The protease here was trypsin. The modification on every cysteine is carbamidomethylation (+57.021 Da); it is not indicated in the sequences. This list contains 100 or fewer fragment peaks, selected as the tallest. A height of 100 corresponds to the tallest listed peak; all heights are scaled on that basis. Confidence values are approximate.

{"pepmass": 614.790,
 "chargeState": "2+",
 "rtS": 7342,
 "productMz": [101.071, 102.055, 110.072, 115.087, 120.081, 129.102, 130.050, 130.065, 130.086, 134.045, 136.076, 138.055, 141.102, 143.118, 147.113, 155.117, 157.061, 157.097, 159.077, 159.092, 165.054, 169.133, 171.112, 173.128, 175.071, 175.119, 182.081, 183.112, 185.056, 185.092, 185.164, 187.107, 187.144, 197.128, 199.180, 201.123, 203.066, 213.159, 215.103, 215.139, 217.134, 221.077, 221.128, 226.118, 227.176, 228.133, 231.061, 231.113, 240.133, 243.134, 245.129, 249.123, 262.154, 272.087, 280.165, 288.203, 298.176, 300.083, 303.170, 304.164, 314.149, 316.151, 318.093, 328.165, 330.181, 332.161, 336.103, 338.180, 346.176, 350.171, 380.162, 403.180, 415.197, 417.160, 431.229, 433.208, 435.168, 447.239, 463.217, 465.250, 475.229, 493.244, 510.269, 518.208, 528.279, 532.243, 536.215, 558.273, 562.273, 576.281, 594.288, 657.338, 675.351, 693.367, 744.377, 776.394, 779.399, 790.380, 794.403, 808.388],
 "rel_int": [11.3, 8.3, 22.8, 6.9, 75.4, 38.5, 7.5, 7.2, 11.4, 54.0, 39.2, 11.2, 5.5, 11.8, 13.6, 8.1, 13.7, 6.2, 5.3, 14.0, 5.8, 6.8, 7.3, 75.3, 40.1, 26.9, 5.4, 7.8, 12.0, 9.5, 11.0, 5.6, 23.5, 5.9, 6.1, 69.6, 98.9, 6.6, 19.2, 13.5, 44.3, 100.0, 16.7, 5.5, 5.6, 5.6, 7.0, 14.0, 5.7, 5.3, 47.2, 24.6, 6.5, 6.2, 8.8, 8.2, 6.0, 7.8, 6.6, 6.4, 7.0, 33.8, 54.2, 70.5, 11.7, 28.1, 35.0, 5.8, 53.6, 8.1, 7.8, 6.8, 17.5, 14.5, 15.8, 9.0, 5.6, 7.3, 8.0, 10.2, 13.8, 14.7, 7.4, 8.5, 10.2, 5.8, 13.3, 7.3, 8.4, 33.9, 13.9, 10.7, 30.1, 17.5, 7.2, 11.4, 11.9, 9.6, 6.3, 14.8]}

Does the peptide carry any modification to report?
The answer is no.

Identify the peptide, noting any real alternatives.
LSPFTFTVDSD (confidence 99%)

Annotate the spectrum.
221.077 = y2, 203.066 = y2-H2O, 120.081 = immonium F, 173.128 = a2, 328.165 = int. PFT-H2O, 201.123 = b2, 318.093 = y3-H2O, 134.045 = y1, 346.176 = int. PFT, 336.103 = y3, 316.151 = int. TVD, 675.351 = b6-H2O, 332.161 = int. SPF, 693.367 = b6, 493.244 = int. PFTF, 417.160 = y4-H2O, 594.288 = int. PFTFT, 536.215 = y5, 776.394 = b7-H2O, 528.279 = b5-H2O, 433.208 = int. SPFT, 280.165 = b3-H2O, 518.208 = y5-H2O, 350.171 = int. TFT, 463.217 = int. FTVD, 183.112 = b2-H2O, 314.149 = int. SPF-H2O, 403.180 = int. TVDS, 794.403 = b7, 298.176 = b3, 435.168 = y4

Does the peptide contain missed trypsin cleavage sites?
Count: 0.

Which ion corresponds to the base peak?
The ion observed at m/z 221.077 is y2. It represents the last 2 residues (SD), charge 1+.

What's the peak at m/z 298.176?
Identity of m/z 298.176: b3 - the first 3 residues (LSP), charge 1+.